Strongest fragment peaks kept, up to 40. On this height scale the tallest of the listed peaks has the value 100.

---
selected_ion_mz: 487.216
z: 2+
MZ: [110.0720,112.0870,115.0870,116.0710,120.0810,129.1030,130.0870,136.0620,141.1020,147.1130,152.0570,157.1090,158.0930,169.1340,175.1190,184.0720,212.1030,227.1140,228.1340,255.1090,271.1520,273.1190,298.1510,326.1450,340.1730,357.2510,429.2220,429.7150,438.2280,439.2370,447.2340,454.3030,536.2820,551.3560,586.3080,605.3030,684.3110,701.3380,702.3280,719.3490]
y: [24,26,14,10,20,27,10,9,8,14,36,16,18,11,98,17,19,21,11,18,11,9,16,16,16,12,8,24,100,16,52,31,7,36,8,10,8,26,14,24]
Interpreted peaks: 175.12 = y(1), 536.28 = y(4), 271.15 = b(2), 157.11 = y(1)-H2O, 158.09 = y(1)-NH3, 273.12 = y(2)-NH3, 605.30 = y(5)-H3PO4, 719.35 = y(6)-H3PO4, 340.17 = b(3)-H3PO4, 439.24 = b(4)-H3PO4, 586.31 = b(5)-H3PO4, 701.34 = b(6)-H3PO4, 438.23 = parent-H3PO4^2, 112.09 = R-NH3 immonium, 120.08 = F immonium
Match: RNS[Phospho]VFDR (99%)
Chemical formula: C37H61N14O15P | Calculated mass: 972.4178 Da | Intensity explained: 47% | Backbone bonds with an ion: 3 of 6 | Organism: Neurospora crassa

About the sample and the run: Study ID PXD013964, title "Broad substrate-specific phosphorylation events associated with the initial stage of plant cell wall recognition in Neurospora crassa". Biological source: Neurospora crassa. Sample conditions: strain: FGSC 2489; genotype: wild type; medium: Vogel's salts, pre-grown on 2% sucrose; treatment: D-xylose; dose: 2 mM; time: 2 minute; extract: IMAC phosphopeptide enrichment. Proteolysis: trypsin. Data were collected on Q Exactive.